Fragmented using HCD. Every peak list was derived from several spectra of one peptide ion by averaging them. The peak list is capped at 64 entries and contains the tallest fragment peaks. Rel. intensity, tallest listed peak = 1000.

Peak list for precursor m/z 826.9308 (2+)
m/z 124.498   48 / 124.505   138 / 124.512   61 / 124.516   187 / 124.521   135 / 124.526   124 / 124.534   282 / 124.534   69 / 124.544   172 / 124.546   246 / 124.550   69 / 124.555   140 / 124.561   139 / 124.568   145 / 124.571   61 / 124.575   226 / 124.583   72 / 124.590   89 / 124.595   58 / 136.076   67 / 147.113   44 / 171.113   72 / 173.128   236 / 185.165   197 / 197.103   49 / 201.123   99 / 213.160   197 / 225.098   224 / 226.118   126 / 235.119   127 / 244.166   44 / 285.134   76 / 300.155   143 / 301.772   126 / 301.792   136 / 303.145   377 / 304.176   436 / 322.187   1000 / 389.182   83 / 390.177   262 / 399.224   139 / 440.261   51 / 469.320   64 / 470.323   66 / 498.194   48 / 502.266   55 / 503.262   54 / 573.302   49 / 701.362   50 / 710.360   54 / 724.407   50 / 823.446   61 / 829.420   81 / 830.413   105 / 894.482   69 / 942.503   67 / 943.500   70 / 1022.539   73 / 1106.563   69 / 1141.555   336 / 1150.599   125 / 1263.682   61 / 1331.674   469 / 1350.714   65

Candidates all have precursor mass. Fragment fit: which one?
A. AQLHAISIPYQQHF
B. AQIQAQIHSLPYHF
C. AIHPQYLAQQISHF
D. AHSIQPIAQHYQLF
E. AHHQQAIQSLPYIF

Answer: C, AIHPQYLAQQISHF. b and y ions matched to peaks: 2 for A, 3 for B, 15 for C, 0 for D and 0 for E.

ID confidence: secure
Annotated peaks: 322.19 b3 | 1331.67 y11 | 304.18 b3-H2O | 303.15 y2 | 390.18 y3 | 1150.60 b10 | 830.41 y7 | 389.18 PQY internal | 285.13 y2-H2O | 1022.54 b9 | 943.50 y8 | 1106.56 y9 | 894.48 b8 | 136.08 Y immonium | 1350.71 b12 | 1263.68 b11 | 823.45 b7 | 502.27 PQYL internal | 503.26 y4 | 710.36 b6 | 701.36 PQYLAQ internal | 573.30 PQYLA internal